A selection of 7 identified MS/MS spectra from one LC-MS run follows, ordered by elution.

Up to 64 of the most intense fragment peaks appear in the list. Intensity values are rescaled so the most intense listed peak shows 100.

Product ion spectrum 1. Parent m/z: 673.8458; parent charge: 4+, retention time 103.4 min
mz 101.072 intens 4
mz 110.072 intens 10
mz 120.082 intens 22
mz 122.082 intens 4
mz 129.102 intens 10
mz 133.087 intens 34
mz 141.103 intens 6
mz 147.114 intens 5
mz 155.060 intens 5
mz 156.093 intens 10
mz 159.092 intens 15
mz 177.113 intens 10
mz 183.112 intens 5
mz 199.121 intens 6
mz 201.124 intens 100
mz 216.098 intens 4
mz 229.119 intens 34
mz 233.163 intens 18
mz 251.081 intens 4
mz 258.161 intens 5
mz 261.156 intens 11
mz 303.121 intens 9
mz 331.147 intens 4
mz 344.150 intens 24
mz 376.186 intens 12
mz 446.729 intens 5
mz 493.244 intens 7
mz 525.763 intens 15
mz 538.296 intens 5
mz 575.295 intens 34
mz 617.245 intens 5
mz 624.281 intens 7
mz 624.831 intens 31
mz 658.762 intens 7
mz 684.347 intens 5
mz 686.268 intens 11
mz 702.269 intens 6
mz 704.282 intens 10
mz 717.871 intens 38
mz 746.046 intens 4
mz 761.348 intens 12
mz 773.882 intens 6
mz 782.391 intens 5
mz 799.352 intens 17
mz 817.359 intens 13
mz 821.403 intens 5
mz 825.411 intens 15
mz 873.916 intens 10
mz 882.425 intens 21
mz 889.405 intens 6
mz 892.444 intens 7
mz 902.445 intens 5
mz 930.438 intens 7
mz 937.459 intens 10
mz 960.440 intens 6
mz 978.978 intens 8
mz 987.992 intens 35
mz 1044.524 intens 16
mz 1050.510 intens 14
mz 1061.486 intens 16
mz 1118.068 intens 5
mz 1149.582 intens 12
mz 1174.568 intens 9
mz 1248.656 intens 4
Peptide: DIDIFITATGNKDIITAQHMSQMK selected as M+1 (firm, 99%)
Source protein: Adenosylhomocysteinase (GSPATT00004317001, A0BCF6)
Annotation:
- y1, 147.114
- y4, 493.244
- y5, 624.281
- y6, 761.348
- y7, 889.405
- y8, 960.440
- y9, 1061.486
- y10, 1174.568
- y17^2+, 937.459
- y18^2+, 987.992
- y19^2+, 1044.524
- y20^2+, 1118.068
- b2, 229.119
- b3, 344.150
- y1-18, 129.102
- y18-18^2+, 978.978
- a2, 201.124
- internal SQ, 216.098
- internal DIF, 376.186
- Imm-Q, 101.072
- Imm-H, 110.072
- Imm-F, 120.082

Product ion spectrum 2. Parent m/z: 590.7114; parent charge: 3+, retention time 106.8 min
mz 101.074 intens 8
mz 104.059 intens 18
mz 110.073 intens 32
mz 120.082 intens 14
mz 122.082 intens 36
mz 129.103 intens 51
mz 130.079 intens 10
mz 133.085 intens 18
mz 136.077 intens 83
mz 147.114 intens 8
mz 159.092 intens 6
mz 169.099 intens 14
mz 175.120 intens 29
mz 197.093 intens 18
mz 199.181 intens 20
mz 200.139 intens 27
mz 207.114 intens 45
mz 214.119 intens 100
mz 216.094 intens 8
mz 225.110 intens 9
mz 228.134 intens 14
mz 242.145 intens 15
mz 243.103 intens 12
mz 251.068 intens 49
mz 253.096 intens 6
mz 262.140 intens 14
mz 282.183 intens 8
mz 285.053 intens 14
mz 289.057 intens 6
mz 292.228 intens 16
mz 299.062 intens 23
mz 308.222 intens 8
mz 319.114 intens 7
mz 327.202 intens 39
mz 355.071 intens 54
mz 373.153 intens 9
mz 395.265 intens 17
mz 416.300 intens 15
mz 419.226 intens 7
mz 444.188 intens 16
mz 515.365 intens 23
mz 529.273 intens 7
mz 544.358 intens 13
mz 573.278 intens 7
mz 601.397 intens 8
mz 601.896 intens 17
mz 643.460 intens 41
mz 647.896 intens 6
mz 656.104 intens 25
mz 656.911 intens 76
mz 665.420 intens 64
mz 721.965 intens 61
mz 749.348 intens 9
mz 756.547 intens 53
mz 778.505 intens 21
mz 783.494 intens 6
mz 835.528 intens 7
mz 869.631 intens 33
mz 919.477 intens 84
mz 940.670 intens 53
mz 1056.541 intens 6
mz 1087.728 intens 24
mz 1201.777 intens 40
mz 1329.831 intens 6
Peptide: VNLIQNFAIIKVIKR selected as M+1 (firm, 99%)
Source protein: KOW domain-containing protein (GSPATT00023145001, A0E3V5)
Annotation:
- y1, 175.120
- y3, 416.300
- y4, 515.365
- y5, 643.460
- y6, 756.547
- y7, 869.631
- y8, 940.670
- y9, 1087.728
- y10, 1201.777
- y10^2+, 601.397
- y11, 1329.831
- y11^2+, 665.420
- y12^2+, 721.965
- y13^2+, 778.505
- y14^2+, 835.528
- b2, 214.119
- b3, 327.202
- y3-17^2+, 200.139
- y11-17^2+, 656.911
- b2-17, 197.093
- internal NL, 228.134
- Imm-F, 120.082
- y10^2+ isotope, 601.896

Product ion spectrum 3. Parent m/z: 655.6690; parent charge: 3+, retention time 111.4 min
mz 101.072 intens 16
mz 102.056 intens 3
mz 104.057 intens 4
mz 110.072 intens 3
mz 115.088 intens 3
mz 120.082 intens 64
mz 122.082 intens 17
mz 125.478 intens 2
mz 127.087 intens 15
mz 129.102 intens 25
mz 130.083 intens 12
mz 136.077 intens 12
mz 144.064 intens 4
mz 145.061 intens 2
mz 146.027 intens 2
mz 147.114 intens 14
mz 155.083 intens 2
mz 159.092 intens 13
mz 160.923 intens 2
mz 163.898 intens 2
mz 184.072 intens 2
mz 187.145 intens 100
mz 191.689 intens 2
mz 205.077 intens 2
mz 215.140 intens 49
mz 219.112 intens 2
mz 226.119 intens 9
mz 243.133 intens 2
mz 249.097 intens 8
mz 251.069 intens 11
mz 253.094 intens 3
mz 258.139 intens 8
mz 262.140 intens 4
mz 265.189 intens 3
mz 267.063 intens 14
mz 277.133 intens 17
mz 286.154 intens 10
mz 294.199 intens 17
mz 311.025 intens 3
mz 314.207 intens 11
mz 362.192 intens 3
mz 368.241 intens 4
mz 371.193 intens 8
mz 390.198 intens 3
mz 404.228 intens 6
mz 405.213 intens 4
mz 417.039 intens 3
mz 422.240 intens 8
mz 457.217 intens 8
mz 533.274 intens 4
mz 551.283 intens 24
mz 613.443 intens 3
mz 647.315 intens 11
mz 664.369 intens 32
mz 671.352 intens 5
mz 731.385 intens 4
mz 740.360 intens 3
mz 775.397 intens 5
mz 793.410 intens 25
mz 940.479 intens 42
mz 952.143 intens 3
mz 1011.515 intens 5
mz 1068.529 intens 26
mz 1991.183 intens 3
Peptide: TIVWNGPQGAFEIEQFK selected as M+1 (firm, 99%)
Annotation:
- y1, 147.114
- y3, 422.240
- y4, 551.283
- y5, 664.369
- y6, 793.410
- y7, 940.479
- y8, 1011.515
- y9, 1068.529
- b2, 215.140
- b3, 314.207
- b6, 671.352
- y1-18, 129.102
- y3-18, 404.228
- y3-17, 405.213
- y4-18, 533.274
- y6-18, 775.397
- a2, 187.145
- internal GP-28, 127.087
- internal GP, 155.083
- internal AF, 219.112
- internal PQ, 226.119
- internal EI, 243.133
- internal VW, 286.154
- internal IEQ, 371.193
- internal VWNG, 457.217
- Imm-Q, 101.072
- Imm-E, 102.056
- Imm-F, 120.082
- Imm-W, 159.092

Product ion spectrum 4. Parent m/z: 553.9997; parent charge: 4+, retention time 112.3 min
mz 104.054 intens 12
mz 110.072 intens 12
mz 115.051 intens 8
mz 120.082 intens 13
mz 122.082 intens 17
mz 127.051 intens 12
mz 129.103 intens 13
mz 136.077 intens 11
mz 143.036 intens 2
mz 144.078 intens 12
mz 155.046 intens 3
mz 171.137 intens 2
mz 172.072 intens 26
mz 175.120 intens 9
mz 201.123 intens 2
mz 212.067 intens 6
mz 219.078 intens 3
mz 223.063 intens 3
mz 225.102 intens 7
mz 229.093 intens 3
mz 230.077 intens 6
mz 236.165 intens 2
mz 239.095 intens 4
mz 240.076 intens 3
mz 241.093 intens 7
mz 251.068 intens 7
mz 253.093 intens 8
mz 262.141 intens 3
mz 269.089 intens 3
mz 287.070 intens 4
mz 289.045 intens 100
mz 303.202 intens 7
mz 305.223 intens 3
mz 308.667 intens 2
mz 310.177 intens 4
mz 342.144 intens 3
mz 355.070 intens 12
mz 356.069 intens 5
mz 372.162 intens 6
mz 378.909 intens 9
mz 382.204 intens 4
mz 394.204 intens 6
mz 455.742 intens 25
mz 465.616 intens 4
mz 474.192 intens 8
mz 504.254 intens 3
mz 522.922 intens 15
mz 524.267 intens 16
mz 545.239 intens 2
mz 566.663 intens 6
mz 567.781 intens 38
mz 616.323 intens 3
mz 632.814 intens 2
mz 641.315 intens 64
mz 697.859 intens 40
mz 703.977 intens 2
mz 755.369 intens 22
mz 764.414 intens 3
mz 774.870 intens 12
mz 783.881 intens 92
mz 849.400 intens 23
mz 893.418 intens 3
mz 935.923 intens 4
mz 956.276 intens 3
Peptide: NGGGGGDMGDIFSHFFGGGGGRR selected as M+1 (firm, 99%)
Source protein: Uncharacterized protein (GSPATT00037647001, A0CEJ2)
Annotation:
- y1, 175.120
- y7, 616.323
- y7^2+, 308.667
- y8^2+, 382.204
- y9^2+, 455.742
- y10^2+, 524.267
- y11^2+, 567.781
- y12^2+, 641.315
- y13^2+, 697.859
- y14^2+, 755.369
- y15^2+, 783.881
- y15^3+, 522.922
- y16^2+, 849.400
- b2, 172.072
- b3, 229.093
- y15-18^2+, 774.870
- b2-17, 155.046
- b3-17, 212.067
- b4-17, 269.089
- a2, 144.078
- internal GG, 115.051
- internal GGD, 230.077
- Imm-M, 104.054
- Imm-H, 110.072
- Imm-F, 120.082

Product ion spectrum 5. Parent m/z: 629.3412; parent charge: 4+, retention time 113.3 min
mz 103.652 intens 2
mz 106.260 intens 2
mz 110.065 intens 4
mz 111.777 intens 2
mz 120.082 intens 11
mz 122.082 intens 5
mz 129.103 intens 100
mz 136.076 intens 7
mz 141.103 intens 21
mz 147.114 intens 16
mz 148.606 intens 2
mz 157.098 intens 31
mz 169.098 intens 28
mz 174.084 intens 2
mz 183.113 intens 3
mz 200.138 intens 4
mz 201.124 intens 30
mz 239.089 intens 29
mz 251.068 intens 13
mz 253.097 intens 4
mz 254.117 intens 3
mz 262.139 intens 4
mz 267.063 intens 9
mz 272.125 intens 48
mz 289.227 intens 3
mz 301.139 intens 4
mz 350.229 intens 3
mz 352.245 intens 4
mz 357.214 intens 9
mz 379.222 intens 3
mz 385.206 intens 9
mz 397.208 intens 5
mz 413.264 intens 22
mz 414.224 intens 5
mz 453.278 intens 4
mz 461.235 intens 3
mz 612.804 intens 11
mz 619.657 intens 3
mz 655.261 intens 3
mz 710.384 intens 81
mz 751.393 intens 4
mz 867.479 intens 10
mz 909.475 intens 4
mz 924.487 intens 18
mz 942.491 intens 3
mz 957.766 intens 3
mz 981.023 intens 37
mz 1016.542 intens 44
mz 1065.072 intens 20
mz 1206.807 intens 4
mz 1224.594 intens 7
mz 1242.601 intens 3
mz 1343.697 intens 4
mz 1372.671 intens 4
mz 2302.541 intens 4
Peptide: GVDIPALDQDRIWEFKPSSLVK selected as M+1 (good, 90%)
Annotation:
- y1, 147.114
- y8^2+, 453.278
- y15^2+, 924.487
- y16^2+, 981.023
- y17^2+, 1016.542
- y18^2+, 1065.072
- y18^3+, 710.384
- b2, 157.098
- b3, 272.125
- b4, 385.206
- b9, 909.475
- b16^2+, 942.491
- b3-18, 254.117
- a2, 129.103
- a4, 357.214
- internal PA-28, 141.103
- internal PA, 169.098
- internal SL-18, 183.113
- internal SL, 201.124
- internal DIPA, 397.208
- Imm-F, 120.082

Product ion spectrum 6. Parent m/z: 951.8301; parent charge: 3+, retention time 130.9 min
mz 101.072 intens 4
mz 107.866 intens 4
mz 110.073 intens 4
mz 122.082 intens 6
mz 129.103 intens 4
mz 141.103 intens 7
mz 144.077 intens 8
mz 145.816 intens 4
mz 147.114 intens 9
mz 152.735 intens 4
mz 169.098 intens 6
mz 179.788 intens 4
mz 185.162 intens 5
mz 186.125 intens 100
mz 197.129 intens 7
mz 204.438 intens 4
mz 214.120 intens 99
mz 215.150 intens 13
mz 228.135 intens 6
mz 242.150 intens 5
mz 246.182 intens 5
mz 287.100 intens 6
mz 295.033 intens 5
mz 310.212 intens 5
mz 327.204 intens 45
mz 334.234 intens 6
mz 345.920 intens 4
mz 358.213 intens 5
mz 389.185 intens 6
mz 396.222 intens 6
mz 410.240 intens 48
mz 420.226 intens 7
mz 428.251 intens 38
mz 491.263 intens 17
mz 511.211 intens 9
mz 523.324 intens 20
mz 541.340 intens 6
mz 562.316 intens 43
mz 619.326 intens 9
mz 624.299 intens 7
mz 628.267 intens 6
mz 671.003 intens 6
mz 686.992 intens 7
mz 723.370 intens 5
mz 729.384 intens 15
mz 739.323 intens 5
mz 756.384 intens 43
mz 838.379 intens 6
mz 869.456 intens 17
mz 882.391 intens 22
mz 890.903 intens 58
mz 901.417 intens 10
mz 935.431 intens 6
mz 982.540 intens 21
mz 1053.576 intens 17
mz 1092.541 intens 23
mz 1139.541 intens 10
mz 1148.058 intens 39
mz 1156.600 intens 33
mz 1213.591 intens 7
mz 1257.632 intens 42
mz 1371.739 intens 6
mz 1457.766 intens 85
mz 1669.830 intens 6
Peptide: NVLTLQGNDLNNVSLTCALIHQACAVK selected as M+1 (firm, 99%)
Annotation:
- y1, 147.114
- y2, 246.182
- y4, 420.226
- y5, 491.263
- y6, 619.326
- y7, 756.384
- y8, 869.456
- y9, 982.540
- y10, 1053.576
- y11, 1156.600
- y12, 1257.632
- y14, 1457.766
- y14^2+, 729.384
- y21^2+, 1092.541
- b2, 214.120
- b3, 327.204
- b4, 428.251
- b5, 541.340
- y1-18, 129.103
- y22-17^2+, 1148.058
- b4-18, 410.240
- b5-18, 523.324
- a2, 186.125
- internal LN, 228.135
- internal LQ, 242.150
- internal GND, 287.100
- internal LTCA, 389.185
- Imm-Q, 101.072
- Imm-H, 110.073

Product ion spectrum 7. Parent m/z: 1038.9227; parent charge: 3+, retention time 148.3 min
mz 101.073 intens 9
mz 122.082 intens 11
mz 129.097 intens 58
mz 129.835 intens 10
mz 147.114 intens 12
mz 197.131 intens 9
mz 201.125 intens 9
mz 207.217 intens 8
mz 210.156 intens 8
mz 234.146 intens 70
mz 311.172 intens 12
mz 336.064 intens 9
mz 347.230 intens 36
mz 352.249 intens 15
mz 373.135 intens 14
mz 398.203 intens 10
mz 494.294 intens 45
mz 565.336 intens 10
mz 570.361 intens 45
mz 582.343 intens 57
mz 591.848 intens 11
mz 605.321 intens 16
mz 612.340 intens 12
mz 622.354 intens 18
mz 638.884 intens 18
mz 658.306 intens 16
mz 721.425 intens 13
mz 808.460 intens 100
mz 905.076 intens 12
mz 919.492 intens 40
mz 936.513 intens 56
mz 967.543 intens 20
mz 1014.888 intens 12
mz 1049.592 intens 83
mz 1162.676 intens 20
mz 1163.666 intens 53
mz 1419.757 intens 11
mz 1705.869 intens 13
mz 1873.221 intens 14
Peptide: LSLKQPVNSLTILATDEQLLQSVQFLSK selected as M+1 (firm, 99%)
Annotation:
- y1, 147.114
- y2, 234.146
- y3, 347.230
- y4, 494.294
- y5, 622.354
- y6, 721.425
- y7, 808.460
- y8, 936.513
- y9, 1049.592
- y10, 1162.676
- y12, 1419.757
- b2, 201.125
- b5, 570.361
- b9, 967.543
- y5-17, 605.321
- y8-17, 919.492
- b11-18, 1163.666
- b11-18^2+, 582.343
- b12-18^2+, 638.884
- internal PVN, 311.172
- internal DEQ, 373.135
- internal PVNS, 398.203

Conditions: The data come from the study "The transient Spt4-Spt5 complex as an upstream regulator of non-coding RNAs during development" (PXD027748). Sample origin: Paramecium tetraurelia. The study examines the role of the Spt4-Spt5 elongation complex in germline non-coding transcription during meiosis in Paramecium tetraurelia. Cells expressing 3xFLAG-tagged Spt4mB or Spt5m, and control cells, were harvested at the start of the sexual cycle, and anti-FLAG pull-downs were analysed by mass spectrometry to identify interacting proteins. Sample conditions: material: whole-cell extract; time: beginning of sexual cycle (meiosis); medium: WGP medium, then starved; extract: anti-FLAG immunoprecipitate. Protease: trypsin. Note that the instrument was Q Exactive.